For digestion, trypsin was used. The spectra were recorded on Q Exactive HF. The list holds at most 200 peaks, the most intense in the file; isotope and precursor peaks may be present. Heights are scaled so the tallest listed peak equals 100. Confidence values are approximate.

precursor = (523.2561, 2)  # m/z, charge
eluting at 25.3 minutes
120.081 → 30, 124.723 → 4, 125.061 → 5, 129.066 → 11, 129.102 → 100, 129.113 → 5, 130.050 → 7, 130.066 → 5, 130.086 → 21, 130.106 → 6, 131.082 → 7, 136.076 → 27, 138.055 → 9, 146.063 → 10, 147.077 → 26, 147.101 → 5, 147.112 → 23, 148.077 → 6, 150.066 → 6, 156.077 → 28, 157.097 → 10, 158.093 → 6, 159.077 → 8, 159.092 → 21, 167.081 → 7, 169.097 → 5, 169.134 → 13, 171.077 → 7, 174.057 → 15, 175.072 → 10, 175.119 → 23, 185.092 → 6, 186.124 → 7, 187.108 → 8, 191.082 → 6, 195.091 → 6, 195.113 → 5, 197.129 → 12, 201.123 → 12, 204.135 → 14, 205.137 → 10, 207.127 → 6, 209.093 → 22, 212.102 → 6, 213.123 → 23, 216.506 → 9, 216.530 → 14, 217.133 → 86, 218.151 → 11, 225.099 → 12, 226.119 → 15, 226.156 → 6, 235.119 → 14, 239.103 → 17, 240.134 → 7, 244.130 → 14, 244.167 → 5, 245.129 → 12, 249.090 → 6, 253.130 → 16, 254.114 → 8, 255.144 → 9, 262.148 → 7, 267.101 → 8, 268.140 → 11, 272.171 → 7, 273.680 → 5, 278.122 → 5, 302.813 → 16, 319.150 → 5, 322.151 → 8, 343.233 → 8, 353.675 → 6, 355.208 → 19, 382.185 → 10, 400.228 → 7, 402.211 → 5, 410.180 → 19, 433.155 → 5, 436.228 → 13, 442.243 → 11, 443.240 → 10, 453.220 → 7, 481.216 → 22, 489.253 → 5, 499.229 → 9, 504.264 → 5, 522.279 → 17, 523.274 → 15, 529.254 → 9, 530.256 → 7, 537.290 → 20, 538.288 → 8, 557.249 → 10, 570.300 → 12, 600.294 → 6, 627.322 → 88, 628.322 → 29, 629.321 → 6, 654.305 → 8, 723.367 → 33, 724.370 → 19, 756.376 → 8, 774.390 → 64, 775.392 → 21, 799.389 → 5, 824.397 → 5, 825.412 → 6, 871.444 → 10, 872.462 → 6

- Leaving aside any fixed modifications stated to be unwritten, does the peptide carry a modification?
  No.

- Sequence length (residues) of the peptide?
  11 residues.

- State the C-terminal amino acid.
  That is lysine (K).

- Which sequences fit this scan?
  SSPFGGASHAK (0.99)

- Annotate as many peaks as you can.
    147.11 y(1)
  218.15 y(2)
  355.21 y(3)
  442.24 y(4)
  570.30 y(6)
  627.32 y(7)
  774.39 y(8)
  871.44 y(9)
  436.23 y(9)++
  175.07 b(2)
  129.10 y(1)-H2O
  130.09 y(1)-NH3
  201.12 y(2)-NH3
  756.38 y(8)-H2O
  254.11 b(3)-H2O
  147.08 a(2)
  244.13 a(3)
  120.08 imm. F
  628.32 y(7) iso1
  629.32 y(7) iso2
  775.39 y(8) iso1

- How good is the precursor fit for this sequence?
  Theoretical m/z = 523.2567, thus error = -1.2 ppm.